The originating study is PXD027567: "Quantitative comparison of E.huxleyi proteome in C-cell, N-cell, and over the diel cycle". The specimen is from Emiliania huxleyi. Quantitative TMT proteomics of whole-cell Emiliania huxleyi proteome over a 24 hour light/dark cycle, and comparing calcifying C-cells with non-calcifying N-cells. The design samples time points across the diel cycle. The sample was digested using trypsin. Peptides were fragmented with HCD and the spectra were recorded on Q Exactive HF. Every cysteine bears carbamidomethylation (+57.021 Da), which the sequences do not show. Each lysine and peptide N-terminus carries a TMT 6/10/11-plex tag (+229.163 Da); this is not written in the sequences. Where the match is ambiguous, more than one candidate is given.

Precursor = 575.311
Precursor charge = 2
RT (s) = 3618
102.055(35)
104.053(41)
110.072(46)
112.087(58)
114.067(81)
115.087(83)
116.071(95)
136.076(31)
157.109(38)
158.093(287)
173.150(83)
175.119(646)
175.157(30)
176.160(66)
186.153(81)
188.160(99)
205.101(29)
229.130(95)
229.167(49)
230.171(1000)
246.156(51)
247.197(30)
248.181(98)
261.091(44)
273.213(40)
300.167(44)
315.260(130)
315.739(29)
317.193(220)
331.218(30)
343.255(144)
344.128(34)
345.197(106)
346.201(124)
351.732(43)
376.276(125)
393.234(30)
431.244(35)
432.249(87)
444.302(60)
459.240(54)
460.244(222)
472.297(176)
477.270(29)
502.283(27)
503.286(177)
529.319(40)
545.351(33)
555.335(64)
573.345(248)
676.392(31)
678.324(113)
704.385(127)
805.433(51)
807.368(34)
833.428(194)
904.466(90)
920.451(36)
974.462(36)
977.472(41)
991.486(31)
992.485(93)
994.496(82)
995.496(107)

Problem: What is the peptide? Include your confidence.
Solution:
1. LETMEAAR 99%

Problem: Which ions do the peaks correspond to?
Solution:
intact tag: 230.171
y1: 175.119
y1-NH3: 158.093
b3: 573.345
y3: 317.193
b5: 833.428
b2: 472.297
b1: 343.255
a1: 315.260
b4: 704.385
y6: 678.324
y2-NH3: 229.130
b6: 904.466
b3-H2O: 555.335
a2: 444.302
immonium R-NH3: 112.087
a5: 805.433
y2: 246.156
y3-NH3: 300.167
internal ME: 261.091
immonium M: 104.053
y1-H2O: 157.109
immonium E: 102.055
y7: 807.368
a3: 545.351
a4: 676.392

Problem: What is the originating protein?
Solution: GS catalytic domain-containing protein (EHUX00137_LOCUS23940, A0A7S3SNW3), residues 678 to 685 (other genes whose proteins hold it: 1).

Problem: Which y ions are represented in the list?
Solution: y1, y2, y3, y6 and y7.

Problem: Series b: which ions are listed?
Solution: b1, b2, b3, b4, b5 and b6.